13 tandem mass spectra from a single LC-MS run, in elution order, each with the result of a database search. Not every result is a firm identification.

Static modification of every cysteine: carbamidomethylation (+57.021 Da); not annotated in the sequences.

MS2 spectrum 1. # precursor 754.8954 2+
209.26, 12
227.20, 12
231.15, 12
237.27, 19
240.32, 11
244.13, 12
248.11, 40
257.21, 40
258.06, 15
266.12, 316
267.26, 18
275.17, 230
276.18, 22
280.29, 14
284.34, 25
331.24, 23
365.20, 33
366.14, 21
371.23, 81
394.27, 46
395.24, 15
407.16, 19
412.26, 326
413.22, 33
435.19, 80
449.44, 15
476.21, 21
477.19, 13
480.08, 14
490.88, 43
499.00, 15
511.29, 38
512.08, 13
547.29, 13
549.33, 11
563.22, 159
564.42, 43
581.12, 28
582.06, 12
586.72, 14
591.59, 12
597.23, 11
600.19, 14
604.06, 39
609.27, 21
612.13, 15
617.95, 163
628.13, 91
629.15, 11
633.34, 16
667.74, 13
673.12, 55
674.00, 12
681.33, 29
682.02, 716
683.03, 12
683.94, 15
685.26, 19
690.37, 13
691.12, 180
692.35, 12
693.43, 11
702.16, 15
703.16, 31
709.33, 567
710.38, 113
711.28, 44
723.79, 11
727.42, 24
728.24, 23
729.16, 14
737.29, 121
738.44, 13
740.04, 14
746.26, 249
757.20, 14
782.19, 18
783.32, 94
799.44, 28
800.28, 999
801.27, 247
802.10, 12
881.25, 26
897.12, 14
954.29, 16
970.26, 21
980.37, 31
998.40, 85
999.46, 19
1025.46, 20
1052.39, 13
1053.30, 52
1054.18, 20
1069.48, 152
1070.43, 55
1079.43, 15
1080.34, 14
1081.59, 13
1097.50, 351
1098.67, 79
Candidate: RSSPAEGDPTVHKK
Estimated confidence: very high
Fragment matches: [(257.21, "y2-H2O"), (275.17, "y2"), (331.24, "b3"), (394.27, "y3-H2O"), (412.26, "y3"), (413.22, "y3 M+1"), (511.29, "y4"), (617.95, "b12²⁺"), (628.13, "b6"), (629.15, "b6 M+1"), (682.02, "b13²⁺"), (709.33, "y6"), (710.38, "y6 M+1"), (783.32, "b8-NH3"), (800.28, "b8"), (801.27, "b8 M+1"), (980.37, "b10-H2O"), (998.40, "b10"), (999.46, "b10 M+1"), (1069.48, "a11"), (1097.50, "b11"), (1098.67, "b11 M+1")]

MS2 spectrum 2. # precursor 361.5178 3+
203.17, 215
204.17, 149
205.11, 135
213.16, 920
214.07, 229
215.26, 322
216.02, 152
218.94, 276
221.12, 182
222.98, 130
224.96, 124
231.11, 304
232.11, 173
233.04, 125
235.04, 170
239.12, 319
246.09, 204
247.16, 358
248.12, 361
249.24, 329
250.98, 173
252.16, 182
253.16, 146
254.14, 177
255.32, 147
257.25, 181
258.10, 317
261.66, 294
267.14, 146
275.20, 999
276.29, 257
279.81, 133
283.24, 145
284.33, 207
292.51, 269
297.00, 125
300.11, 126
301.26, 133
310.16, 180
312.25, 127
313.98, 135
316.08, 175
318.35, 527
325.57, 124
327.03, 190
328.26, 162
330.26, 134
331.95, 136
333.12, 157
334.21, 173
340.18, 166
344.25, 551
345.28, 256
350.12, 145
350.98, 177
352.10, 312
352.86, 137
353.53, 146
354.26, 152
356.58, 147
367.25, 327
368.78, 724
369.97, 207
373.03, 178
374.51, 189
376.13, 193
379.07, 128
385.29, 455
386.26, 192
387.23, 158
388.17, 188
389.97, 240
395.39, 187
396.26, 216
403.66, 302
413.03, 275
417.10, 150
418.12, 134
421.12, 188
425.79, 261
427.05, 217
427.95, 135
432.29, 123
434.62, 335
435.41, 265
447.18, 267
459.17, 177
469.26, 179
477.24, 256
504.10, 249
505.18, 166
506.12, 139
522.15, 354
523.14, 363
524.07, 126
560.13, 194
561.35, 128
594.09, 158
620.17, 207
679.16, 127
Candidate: DVMTSTLTSK
Estimated confidence: moderate
Fragment matches: [(215.26, "b2"), (275.20, "y5²⁺"), (318.35, "b6²⁺"), (434.62, "y8²⁺"), (447.18, "b4")]

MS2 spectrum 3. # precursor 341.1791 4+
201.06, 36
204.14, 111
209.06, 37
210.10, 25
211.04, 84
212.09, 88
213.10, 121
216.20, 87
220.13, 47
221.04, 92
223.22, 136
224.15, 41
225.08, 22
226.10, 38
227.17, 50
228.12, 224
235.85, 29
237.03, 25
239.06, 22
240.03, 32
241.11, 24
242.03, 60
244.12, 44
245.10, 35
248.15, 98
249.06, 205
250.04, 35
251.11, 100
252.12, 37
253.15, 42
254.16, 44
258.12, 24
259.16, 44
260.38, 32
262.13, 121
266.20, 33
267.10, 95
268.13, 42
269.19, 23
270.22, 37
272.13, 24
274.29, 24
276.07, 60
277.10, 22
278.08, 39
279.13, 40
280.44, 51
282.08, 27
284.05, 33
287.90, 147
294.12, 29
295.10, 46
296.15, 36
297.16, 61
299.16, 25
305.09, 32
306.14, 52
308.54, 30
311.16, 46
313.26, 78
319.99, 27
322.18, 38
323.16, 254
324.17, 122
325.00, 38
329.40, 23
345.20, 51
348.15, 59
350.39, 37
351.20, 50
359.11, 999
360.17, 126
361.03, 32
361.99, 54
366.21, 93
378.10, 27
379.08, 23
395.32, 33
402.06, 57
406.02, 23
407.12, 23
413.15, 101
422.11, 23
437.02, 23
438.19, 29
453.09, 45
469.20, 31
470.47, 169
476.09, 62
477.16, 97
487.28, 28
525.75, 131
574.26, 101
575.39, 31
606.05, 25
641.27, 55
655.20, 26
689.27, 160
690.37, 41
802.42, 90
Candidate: FFQHIDSKPSR
Estimated confidence: very high
Fragment matches: [(262.13, "y2"), (267.10, "a2"), (287.90, "y5²⁺"), (295.10, "b2"), (359.11, "y3"), (360.17, "y3 M+1"), (470.47, "y8²⁺"), (487.28, "y4"), (574.26, "y5"), (575.39, "y5 M+1"), (689.27, "y6"), (690.37, "y6 M+1"), (802.42, "y7")]

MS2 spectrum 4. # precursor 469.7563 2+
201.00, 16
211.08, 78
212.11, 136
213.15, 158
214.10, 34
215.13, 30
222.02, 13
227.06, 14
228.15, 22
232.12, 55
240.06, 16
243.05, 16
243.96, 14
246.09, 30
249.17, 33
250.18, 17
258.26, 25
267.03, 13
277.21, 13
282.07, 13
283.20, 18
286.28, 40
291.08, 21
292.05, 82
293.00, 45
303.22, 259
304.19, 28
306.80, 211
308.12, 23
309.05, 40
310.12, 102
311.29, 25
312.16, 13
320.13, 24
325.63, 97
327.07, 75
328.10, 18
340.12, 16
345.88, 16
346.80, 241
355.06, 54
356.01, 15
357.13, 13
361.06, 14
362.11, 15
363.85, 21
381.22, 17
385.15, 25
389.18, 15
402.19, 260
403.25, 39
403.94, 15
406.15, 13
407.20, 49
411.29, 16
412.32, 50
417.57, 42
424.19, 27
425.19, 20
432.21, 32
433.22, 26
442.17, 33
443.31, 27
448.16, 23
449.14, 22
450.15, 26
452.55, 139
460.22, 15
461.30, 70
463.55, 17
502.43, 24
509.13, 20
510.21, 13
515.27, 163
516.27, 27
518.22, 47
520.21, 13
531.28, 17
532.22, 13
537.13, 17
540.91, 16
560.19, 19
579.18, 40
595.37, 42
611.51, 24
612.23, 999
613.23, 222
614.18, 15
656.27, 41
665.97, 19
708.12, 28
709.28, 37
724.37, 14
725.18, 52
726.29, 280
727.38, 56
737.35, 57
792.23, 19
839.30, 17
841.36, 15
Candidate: DPNPLVAGR
Estimated confidence: very high
Fragment matches: [(213.15, "b2"), (232.12, "y2"), (303.22, "y3"), (306.80, "y6²⁺"), (309.05, "b3-H2O"), (310.12, "b3-NH3"), (327.07, "b3"), (385.15, "y4-NH3"), (402.19, "y4"), (403.25, "y4 M+1"), (407.20, "b4-NH3"), (424.19, "b4"), (515.27, "y5"), (516.27, "y5 M+1"), (595.37, "y6-NH3"), (612.23, "y6"), (613.23, "y6 M+1"), (726.29, "y7"), (727.38, "y7 M+1")]

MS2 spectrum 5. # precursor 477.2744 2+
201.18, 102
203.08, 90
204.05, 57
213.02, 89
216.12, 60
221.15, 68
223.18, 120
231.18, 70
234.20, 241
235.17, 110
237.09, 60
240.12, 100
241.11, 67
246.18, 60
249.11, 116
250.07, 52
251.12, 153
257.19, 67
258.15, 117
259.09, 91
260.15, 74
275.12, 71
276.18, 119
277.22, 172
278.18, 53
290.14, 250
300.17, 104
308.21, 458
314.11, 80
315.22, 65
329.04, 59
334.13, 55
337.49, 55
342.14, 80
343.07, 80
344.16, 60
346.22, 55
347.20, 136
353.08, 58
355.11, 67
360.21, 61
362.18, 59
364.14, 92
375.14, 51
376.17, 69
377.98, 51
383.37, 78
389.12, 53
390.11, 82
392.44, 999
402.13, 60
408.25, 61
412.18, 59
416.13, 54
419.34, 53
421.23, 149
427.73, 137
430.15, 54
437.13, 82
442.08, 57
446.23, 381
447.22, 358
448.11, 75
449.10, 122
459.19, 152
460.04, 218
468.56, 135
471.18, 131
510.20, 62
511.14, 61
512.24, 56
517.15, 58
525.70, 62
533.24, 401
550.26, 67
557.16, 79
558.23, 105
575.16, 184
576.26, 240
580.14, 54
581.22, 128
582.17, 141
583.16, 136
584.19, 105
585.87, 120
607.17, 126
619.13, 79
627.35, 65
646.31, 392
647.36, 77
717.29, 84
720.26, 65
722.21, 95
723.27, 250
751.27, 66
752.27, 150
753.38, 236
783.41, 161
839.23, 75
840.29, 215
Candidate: GLHLGELSK
Estimated confidence: very high
Fragment matches: [(216.12, "y2-H2O"), (234.20, "y2"), (290.14, "b3-H2O"), (308.21, "b3"), (347.20, "y3"), (392.44, "y7²⁺"), (421.23, "b4"), (459.19, "y4-NH3"), (533.24, "y5"), (646.31, "y6"), (647.36, "y6 M+1"), (783.41, "y7")]

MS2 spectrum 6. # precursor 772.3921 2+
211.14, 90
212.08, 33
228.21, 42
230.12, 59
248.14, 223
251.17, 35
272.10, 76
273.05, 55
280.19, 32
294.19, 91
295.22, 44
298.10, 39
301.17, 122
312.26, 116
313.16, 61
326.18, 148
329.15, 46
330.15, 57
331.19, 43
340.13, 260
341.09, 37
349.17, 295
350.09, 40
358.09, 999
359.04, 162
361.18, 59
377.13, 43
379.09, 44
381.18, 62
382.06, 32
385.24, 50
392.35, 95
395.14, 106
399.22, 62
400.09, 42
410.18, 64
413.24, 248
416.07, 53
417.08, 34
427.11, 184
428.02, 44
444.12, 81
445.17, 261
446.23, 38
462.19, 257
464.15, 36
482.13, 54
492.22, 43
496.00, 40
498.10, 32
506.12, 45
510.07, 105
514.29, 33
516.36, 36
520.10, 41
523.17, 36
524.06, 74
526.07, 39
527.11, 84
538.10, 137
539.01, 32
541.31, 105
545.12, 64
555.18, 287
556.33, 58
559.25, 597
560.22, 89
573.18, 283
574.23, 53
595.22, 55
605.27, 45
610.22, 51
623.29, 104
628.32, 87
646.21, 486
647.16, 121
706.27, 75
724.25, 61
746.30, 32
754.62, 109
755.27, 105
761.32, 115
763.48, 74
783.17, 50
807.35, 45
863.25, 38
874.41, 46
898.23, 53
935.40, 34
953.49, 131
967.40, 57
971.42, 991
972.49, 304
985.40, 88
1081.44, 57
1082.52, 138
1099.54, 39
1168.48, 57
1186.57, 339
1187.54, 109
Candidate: GHYSQPLDSPLTTK
Estimated confidence: very high
Fragment matches: [(230.12, "y2-H2O"), (248.14, "y2"), (330.15, "a3"), (340.13, "b3-H2O"), (349.17, "y3"), (350.09, "y3 M+1"), (358.09, "b3"), (359.04, "b3 M+1"), (381.18, "y7²⁺"), (392.35, "b7²⁺"), (427.11, "b4-H2O"), (428.02, "b4-H2O M+1"), (445.17, "b4"), (446.23, "b4 M+1"), (462.19, "y4"), (541.31, "y5-H2O or y10-H2O²⁺"), (545.12, "a5"), (555.18, "b5-H2O"), (556.33, "b5-H2O M+1"), (559.25, "y5"), (560.22, "y5 M+1"), (573.18, "b5"), (574.23, "b5 M+1"), (628.32, "y6-H2O"), (646.21, "y6"), (647.16, "y6 M+1"), (761.32, "y7"), (874.41, "y8"), (953.49, "y9-H2O"), (967.40, "b9-H2O"), (971.42, "y9"), (972.49, "y9 M+1"), (985.40, "b9"), (1081.44, "y10-H2O"), (1082.52, "b10 or y10-NH3"), (1099.54, "y10"), (1168.48, "y11-H2O"), (1186.57, "y11"), (1187.54, "y11 M+1")]

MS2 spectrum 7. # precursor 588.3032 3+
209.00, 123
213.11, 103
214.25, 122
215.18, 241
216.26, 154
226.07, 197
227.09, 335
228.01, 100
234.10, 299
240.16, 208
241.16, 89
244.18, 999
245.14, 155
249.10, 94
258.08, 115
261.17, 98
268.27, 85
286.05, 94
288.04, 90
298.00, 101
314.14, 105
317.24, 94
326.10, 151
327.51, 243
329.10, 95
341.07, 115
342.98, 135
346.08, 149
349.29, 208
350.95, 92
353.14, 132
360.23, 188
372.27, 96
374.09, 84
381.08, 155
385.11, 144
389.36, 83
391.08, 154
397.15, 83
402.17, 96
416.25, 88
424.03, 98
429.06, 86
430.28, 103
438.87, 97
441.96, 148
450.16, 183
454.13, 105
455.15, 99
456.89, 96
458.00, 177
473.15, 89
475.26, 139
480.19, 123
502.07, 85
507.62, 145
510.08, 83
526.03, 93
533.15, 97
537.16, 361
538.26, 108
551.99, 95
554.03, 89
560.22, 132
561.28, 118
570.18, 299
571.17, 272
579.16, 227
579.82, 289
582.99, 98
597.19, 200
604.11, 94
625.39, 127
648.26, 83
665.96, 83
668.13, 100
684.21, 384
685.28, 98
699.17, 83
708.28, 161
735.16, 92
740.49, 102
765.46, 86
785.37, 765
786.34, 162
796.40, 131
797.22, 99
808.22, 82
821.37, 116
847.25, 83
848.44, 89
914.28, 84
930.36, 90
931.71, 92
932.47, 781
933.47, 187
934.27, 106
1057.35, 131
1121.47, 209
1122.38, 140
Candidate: GLLTEKPLDQASESM(ox)K
Estimated confidence: high
Fragment matches: [(381.08, "y3"), (385.11, "b4"), (510.08, "y4"), (597.19, "y5"), (625.39, "y11²⁺ or b6-NH3"), (668.13, "y6"), (740.49, "y13²⁺"), (796.40, "y7"), (1121.47, "y10"), (1122.38, "y10 M+1")]

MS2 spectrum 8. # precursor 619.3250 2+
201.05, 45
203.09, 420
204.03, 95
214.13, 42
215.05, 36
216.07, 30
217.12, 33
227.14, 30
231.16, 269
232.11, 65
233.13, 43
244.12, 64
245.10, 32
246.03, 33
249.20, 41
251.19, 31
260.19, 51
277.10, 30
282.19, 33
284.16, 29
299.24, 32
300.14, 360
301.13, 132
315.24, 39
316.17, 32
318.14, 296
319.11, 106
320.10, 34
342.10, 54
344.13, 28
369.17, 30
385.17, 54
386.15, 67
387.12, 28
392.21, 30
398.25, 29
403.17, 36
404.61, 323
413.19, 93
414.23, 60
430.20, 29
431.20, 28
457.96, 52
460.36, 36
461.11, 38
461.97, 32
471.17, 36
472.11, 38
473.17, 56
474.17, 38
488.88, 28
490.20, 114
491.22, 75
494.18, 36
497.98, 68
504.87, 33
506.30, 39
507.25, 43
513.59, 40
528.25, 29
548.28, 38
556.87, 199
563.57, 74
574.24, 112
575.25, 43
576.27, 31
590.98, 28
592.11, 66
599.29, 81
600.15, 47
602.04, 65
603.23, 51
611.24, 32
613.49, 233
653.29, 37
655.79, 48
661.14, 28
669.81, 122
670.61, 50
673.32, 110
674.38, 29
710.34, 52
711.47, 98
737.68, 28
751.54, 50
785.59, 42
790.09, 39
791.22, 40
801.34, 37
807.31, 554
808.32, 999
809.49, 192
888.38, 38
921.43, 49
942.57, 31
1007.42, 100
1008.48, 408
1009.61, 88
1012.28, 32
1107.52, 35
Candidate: MVSLPGYPFAR
Estimated confidence: very high
Fragment matches: [(203.09, "a2"), (231.16, "b2"), (246.03, "y2"), (300.14, "b3-H2O"), (318.14, "b3"), (403.17, "a4"), (404.61, "y7²⁺"), (413.19, "b4-H2O"), (431.20, "b4"), (473.17, "y4-NH3"), (490.20, "y4"), (528.25, "b5"), (653.29, "y5"), (710.34, "y6"), (807.31, "y7"), (1007.42, "y9")]

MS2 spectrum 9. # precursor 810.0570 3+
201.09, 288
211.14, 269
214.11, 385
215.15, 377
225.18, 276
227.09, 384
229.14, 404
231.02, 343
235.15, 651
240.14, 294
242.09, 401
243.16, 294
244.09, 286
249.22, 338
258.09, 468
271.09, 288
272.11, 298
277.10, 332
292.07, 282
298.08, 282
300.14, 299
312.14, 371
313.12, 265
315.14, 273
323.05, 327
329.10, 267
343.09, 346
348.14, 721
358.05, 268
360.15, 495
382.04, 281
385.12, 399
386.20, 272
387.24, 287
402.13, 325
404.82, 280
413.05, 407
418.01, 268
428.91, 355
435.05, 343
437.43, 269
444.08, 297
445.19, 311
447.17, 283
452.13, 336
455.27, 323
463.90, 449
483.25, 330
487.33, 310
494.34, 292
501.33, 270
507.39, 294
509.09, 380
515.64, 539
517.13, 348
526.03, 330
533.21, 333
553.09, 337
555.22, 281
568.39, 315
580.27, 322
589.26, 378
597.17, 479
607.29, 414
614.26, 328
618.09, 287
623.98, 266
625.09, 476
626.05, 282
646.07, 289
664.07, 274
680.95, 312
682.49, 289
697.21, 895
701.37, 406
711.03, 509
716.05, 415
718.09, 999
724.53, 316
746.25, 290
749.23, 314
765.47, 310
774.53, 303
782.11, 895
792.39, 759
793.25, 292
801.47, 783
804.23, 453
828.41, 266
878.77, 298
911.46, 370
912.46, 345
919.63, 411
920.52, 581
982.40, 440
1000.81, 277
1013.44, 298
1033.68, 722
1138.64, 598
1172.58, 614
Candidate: MCNQIAIAAGM(ox)IGVAEAMAYAQK
Estimated confidence: high
Fragment matches: [(292.07, "b2"), (329.10, "y3-NH3"), (509.09, "y4"), (580.27, "y5"), (589.26, "b11²⁺"), (646.07, "b12²⁺"), (711.03, "y6"), (718.09, "b6"), (782.11, "y7"), (804.23, "precursor-H2O³⁺"), (911.46, "y8"), (982.40, "y9")]

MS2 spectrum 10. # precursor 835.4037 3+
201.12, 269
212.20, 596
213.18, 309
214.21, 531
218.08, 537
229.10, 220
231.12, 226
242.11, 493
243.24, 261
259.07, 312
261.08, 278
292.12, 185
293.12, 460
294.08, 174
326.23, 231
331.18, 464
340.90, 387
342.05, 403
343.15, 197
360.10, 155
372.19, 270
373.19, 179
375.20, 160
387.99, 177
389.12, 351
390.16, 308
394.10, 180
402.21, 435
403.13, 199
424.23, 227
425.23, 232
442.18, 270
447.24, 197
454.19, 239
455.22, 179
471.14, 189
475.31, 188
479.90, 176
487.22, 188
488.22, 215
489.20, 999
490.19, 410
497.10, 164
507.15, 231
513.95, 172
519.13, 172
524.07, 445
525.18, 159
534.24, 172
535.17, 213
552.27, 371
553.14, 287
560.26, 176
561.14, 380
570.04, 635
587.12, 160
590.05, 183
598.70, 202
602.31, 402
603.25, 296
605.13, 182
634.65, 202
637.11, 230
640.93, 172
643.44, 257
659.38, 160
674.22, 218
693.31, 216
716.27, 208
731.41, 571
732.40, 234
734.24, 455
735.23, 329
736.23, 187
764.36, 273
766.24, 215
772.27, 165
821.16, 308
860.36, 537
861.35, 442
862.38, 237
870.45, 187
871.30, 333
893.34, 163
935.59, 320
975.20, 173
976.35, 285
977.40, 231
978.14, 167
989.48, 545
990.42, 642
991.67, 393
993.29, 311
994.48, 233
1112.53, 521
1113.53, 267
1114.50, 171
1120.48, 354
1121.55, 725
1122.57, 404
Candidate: QIFYPNETYEVMEEEISALAK
Estimated confidence: very high
Fragment matches: [(218.08, "y2"), (242.11, "b2"), (331.18, "y3"), (389.12, "b3"), (402.21, "y4"), (489.20, "y5"), (490.19, "y5 M+1"), (534.24, "b4-H2O"), (535.17, "b4-NH3"), (552.27, "b4"), (561.14, "y10²⁺"), (602.31, "y6"), (643.44, "b10²⁺"), (731.41, "y7"), (732.40, "y7 M+1"), (860.36, "y8"), (871.30, "y15²⁺"), (976.35, "b8-NH3"), (989.48, "y9"), (1120.48, "y10")]

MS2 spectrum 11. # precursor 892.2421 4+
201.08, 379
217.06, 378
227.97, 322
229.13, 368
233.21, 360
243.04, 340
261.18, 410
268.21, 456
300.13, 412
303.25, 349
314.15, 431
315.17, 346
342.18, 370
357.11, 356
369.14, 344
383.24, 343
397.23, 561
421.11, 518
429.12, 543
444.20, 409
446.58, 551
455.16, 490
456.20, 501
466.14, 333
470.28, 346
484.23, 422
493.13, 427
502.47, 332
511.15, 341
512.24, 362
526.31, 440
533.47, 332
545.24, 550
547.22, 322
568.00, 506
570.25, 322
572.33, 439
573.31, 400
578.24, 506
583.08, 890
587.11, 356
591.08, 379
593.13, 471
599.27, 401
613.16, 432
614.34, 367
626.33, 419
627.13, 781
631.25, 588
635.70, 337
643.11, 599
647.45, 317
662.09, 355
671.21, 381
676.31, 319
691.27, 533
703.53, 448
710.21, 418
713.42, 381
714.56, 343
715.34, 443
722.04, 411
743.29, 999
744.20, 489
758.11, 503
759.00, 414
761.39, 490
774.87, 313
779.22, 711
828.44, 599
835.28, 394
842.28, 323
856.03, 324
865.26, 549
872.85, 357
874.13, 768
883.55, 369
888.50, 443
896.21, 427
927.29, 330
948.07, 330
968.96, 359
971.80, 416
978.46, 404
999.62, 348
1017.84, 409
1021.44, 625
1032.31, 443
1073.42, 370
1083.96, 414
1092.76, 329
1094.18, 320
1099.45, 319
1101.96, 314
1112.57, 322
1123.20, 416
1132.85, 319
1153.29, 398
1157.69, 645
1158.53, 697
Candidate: GIGPWTVQNVLM(ox)FGLGRPNLFPLADIGLQNAIK
Estimated confidence: high
Fragment matches: [(511.15, "b5"), (743.29, "y7"), (744.20, "y7 M+1"), (968.96, "y18²⁺"), (1157.69, "b21²⁺")]

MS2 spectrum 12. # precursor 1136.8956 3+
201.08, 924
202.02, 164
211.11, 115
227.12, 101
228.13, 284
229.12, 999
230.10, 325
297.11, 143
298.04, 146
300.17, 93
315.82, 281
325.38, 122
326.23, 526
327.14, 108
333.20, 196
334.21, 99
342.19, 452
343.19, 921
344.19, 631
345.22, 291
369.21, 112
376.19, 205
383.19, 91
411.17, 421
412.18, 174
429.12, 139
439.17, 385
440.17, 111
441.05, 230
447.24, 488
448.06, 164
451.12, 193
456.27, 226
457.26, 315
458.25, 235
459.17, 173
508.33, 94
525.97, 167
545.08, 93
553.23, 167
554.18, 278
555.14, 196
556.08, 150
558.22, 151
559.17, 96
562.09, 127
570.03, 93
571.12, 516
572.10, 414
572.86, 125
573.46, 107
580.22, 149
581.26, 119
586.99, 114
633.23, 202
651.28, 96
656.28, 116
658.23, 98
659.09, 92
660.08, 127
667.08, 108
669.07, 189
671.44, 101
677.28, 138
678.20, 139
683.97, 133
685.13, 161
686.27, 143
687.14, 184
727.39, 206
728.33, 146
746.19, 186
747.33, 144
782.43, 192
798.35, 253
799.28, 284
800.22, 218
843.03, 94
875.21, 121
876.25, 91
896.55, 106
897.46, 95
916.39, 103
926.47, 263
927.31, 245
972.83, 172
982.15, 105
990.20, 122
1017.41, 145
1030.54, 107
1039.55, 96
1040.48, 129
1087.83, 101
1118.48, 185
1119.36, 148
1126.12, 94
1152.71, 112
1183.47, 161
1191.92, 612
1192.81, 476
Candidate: DILNDIDDILPLDLFSTETFKDELADANDK
Estimated confidence: very high
Fragment matches: [(201.08, "a2"), (211.11, "b2-H2O"), (229.12, "b2"), (342.19, "b3"), (376.19, "y3"), (439.17, "b4-NH3"), (440.17, "b4-NH3 M+1"), (447.24, "y4"), (448.06, "y4 M+1"), (456.27, "b4"), (553.23, "b5-H2O"), (633.23, "y6"), (1118.48, "y10"), (1119.36, "y10 M+1"), (1191.92, "y21²⁺")]

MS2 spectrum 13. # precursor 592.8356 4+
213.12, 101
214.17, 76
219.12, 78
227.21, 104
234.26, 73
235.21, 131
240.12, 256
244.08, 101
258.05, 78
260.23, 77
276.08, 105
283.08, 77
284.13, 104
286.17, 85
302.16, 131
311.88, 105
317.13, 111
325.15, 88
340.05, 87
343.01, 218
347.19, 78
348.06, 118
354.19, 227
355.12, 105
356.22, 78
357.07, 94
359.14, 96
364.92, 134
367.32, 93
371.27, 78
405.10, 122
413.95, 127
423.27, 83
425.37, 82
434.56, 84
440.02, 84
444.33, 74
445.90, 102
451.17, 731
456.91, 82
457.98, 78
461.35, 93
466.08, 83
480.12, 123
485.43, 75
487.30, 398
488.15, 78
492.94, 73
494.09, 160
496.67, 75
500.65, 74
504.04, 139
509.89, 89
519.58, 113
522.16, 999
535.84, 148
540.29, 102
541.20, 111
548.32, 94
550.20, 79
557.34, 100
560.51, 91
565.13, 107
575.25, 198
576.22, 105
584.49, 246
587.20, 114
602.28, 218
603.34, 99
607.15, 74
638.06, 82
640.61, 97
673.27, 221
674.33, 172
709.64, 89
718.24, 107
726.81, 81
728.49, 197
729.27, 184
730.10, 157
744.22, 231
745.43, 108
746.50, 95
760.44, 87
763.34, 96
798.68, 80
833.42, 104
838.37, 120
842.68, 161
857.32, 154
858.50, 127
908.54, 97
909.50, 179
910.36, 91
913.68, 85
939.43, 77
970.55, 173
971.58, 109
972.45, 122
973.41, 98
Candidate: SVDPAANPYLALSVLLAAGLDGIK
Estimated confidence: high
Fragment matches: [(260.23, "y2"), (317.13, "y3"), (541.20, "b6"), (602.28, "y6"), (603.34, "y6 M+1"), (673.27, "y7"), (744.22, "y8"), (857.32, "y9 or y17²⁺"), (970.55, "y10"), (971.58, "y10 M+1")]

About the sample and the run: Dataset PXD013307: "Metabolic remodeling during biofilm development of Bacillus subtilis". Source species: Bacillus subtilis subsp. subtilis NCIB 3610 = ATCC 6051 = DSM 10. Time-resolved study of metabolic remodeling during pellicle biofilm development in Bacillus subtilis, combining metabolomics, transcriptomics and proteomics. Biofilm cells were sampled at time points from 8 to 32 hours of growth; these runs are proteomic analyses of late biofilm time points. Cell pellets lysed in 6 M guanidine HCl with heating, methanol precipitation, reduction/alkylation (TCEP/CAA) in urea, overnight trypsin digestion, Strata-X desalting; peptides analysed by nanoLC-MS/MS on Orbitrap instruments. Conditions of this sample: strain: NCIB 3610; material: pellicle biofilm cells; time: 28 h. Digestion enzyme: trypsin. Which fragmentation method? HCD. The fragment scans are low resolution (about ±0.5 m/z).